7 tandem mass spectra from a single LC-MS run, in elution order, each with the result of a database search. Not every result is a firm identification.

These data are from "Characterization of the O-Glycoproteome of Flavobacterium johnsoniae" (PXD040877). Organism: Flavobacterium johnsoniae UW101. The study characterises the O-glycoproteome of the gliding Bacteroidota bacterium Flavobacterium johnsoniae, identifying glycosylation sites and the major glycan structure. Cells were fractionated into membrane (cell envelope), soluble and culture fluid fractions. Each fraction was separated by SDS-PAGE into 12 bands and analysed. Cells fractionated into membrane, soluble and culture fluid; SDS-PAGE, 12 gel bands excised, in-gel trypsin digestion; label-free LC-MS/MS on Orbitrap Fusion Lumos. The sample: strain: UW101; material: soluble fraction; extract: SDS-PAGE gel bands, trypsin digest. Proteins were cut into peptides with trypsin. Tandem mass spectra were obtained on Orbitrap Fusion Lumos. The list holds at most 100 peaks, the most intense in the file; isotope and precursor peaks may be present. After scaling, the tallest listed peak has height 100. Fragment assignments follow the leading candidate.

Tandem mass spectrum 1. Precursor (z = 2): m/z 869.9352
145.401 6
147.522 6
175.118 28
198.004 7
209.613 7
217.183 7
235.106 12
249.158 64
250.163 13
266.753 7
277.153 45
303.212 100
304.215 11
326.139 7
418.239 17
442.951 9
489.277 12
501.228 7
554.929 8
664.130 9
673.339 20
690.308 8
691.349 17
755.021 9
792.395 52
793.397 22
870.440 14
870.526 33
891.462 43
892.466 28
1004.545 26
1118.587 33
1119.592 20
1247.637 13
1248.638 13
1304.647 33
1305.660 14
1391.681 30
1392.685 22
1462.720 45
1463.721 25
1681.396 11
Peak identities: 175.118 y1 | 235.106 internal-YA | 249.158 a2 | 250.163 a2 iso1 | 277.153 b2 | 303.212 y2 | 304.215 y2 iso1 | 418.239 y3 | 489.277 y4 | 673.339 y5-H2O | 691.349 y5 | 792.395 y6 | 793.397 y6 iso1 | 891.462 y7 | 892.466 y7 iso1 | 1004.545 y8 | 1118.587 y9 | 1119.592 y9 iso1 | 1247.637 y10 | 1248.638 y10 iso1 | 1304.647 y11 | 1305.660 y11 iso1 | 1391.681 y12 | 1392.685 y12 iso1 | 1462.720 y13 | 1463.721 y13 iso1
Assignment: IYASGENLVTW(ox)ADKR, 90%

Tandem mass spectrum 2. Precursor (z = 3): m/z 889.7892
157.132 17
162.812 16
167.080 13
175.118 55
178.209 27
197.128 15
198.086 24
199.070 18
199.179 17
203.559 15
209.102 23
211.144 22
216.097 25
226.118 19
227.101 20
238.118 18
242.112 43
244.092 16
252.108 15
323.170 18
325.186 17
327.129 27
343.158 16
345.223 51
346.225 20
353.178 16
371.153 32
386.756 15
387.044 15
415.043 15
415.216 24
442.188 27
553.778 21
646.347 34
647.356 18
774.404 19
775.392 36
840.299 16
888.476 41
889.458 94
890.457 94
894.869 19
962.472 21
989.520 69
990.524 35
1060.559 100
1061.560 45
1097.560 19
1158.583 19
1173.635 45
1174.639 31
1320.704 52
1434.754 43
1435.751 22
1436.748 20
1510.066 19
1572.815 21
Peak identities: 175.118 y1 | 216.097 internal-NE-CO | 242.112 b2 | 244.092 internal-NE | 252.108 internal-HN | 343.158 a3 | 345.223 y3 | 346.225 y3 iso1 | 371.153 b3 | 415.216 internal-ATLE | 442.188 b4 | 646.347 y6 | 647.356 y6 iso1 | 775.392 y7 | 989.520 y9 | 990.524 y9 iso1 | 1060.559 y10 | 1061.560 y10 iso1 | 1173.635 y11 | 1174.639 y11 iso1 | 1320.704 y12 | 1434.754 y13 | 1435.751 y13 iso1 | 1436.748 y13 iso2
Assignment: (+26)-TNEAIDKNAIHNFIATLEVSDAVR, 50%

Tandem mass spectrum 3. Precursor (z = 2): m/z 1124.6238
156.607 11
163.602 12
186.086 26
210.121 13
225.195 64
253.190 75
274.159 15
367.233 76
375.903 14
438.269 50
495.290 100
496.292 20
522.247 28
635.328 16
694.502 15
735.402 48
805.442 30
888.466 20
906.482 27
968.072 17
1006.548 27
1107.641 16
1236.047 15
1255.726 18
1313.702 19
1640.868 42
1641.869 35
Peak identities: 186.086 internal-NA | 225.195 a2 | 253.190 b2 | 367.233 b3 | 438.269 b4 | 495.290 b5 | 496.292 b5 iso1 | 522.247 internal-PVMGH | 635.328 internal-PVMGHL | 735.402 y6 | 1006.548 y9 | 1313.702 y12 | 1640.868 y15 | 1641.869 y15 iso1
Assignment: (+26)-ILNAGIPVMGHLGLTPQSIYK, 40%

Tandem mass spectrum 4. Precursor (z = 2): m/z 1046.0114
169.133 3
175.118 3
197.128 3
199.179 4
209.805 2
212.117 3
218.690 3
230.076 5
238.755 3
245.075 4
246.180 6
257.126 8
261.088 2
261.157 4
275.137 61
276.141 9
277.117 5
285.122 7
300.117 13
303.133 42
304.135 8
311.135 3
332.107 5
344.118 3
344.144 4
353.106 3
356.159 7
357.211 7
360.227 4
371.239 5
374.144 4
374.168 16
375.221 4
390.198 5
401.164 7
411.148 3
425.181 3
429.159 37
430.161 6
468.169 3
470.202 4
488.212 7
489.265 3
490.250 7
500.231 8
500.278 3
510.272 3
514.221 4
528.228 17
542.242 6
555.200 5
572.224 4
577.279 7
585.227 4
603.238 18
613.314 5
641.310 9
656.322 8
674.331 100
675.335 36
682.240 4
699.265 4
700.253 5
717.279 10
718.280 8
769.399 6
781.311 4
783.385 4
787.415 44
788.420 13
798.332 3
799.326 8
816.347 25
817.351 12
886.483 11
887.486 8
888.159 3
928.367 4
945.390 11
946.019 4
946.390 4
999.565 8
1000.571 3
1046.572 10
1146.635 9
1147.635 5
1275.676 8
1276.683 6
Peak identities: 230.076 internal-ND | 245.075 internal-DE | 246.180 y2 | 261.157 internal-FL | 275.137 a2 | 276.141 a2 iso1 | 277.117 internal-EF | 285.122 b2-H2O | 300.117 internal-PSD | 303.133 b2 | 304.135 b2 iso1 | 332.107 internal-SDE | 344.118 internal-NDN | 344.144 internal-DEV | 356.159 b3-H2O | 357.211 y3-H2O | 360.227 internal-FLV | 374.168 b3 | 375.221 y3 | 390.198 internal-EFL | 429.159 internal-PSDE | 430.161 internal-PSDE iso1 | 470.202 b4-H2O | 488.212 b4 | 489.265 internal-VEFL | 490.250 y4 | 528.228 internal-PSDEV | 577.279 y5 | 585.227 b5-H2O | 603.238 b5 | 656.322 y6-H2O | 674.331 y6 | 675.335 y6 iso1 | 699.265 b6-H2O | 700.253 b6-NH3 | 717.279 b6 | 718.280 b6 iso1 | 769.399 y7-H2O | 787.415 y7 | 788.420 y7 iso1 | 798.332 b7-H2O | 799.326 b7-NH3 | 816.347 b7 | 817.351 b7 iso1 | 886.483 y8 | 887.486 y8 iso1 | 928.367 b8-NH3 | 945.390 b8 | 946.390 b8 iso1 | 999.565 y9 | 1000.571 y9 iso1 | 1146.635 y10 | 1147.635 y10 iso1 | 1275.676 y11 | 1276.683 y11 iso1
Assignment: (+26)-EFANDNVEFLVLPSDEVK, 90%

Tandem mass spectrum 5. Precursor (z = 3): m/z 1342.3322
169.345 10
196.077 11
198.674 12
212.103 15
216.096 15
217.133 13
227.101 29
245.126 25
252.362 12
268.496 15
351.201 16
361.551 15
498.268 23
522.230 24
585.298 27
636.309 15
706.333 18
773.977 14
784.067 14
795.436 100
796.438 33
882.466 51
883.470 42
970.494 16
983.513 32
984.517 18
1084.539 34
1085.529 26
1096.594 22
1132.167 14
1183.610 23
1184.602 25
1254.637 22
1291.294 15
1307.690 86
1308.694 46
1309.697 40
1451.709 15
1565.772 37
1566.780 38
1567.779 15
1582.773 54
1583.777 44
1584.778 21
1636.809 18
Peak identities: 212.103 internal-NP | 216.096 internal-TN | 217.133 internal-PF-CO | 227.101 b2-H2O | 245.126 internal-PF | 351.201 y3 | 498.268 y4 | 522.230 internal-PFYN | 585.298 y5 | 706.333 b6 | 795.436 y7 | 796.438 y7 iso1 | 882.466 y8 | 883.470 y8 iso1 | 983.513 y9 | 984.517 y9 iso1 | 1084.539 b10 | 1096.594 y10 | 1183.610 b11 | 1254.637 b12 | 1307.690 y12 | 1308.694 y12 iso1 | 1309.697 y12 iso2 | 1565.772 y15 | 1566.780 y15 iso1 | 1567.779 y15 iso2 | 1582.773 b15 | 1583.777 b15 iso1 | 1584.778 b15 iso2 | 1636.809 y16
Assignment: (ac)-TTVTNFGLAHVANVDPFYNTALAGSNPNLTSPLSFGFK, 35%

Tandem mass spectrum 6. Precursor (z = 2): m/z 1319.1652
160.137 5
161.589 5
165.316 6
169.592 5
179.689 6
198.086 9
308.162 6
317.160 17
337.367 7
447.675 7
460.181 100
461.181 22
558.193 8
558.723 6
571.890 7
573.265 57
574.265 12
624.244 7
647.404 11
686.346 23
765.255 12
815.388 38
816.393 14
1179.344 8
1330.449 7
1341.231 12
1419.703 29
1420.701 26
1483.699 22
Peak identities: 198.086 b2 | 317.160 a3 | 460.181 b4 | 461.181 b4 iso1 | 573.265 b5 | 574.265 b5 iso1 | 647.404 y6 | 686.346 b6 | 815.388 b7 | 816.393 b7 iso1 | 1419.703 y13-CH4SO | 1420.701 y13-CH4SO iso1 | 1483.699 y13
Assignment: (+26)-NGFDLIEILLPSNM(ox)EFDATTVKK, 40%

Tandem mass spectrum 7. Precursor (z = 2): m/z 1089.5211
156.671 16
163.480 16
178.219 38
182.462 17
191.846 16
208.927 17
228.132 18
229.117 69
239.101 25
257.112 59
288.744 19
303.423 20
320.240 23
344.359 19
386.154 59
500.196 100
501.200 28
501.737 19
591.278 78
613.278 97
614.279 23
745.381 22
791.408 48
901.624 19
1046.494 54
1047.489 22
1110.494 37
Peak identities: 228.132 internal-NI | 229.117 a2 | 239.101 b2-H2O | 257.112 b2 | 386.154 b3 | 500.196 b4 | 501.200 b4 iso1 | 613.278 b5 | 614.279 b5 iso1 | 791.408 y7 | 1046.494 y10-CH4SO | 1047.489 y10-CH4SO iso1 | 1110.494 y10
Assignment: (ac)-DVENILQTLGM(ox)DLTDDSIK, 40%